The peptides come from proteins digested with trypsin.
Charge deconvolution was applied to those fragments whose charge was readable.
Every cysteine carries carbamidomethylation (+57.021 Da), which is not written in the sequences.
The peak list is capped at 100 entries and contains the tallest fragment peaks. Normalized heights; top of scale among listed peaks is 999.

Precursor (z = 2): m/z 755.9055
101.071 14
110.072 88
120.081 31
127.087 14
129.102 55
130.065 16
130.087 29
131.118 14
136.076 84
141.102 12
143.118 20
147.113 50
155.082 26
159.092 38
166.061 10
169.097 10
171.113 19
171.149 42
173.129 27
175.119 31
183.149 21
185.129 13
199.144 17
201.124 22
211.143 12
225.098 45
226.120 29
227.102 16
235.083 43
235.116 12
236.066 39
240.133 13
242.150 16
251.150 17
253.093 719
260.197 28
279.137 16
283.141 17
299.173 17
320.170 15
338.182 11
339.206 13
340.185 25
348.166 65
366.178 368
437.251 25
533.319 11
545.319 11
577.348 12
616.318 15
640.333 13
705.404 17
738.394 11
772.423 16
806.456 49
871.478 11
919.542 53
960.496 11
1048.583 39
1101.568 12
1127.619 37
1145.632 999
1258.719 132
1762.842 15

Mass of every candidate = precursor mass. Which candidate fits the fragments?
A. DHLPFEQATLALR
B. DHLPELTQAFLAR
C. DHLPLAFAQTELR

Answer B: DHLPELTQAFLAR. Count the b and y ions that match: 6 for A, 10 for B and 6 for C.

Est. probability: 99%
Fragment assignments: y1 175.119 | y5 577.348 | y6 705.404 | y7 806.456 | y8 919.542 | y9 1048.583 | y10 1145.632 | y11 1258.719 | b2 253.093 | b3 366.178 | y10-H2O 1127.619 | b2-H2O 235.083 | b3-H2O 348.166 | a2 225.098 | a3 338.182 | LP-CO internal 183.149 | LA internal 185.129 | LP internal 211.143 | PE internal 227.102 | HL internal 251.150 | LPE internal 340.185 | PELTQA internal 640.333 | imm Q 101.071 | imm H 110.072 | imm F 120.081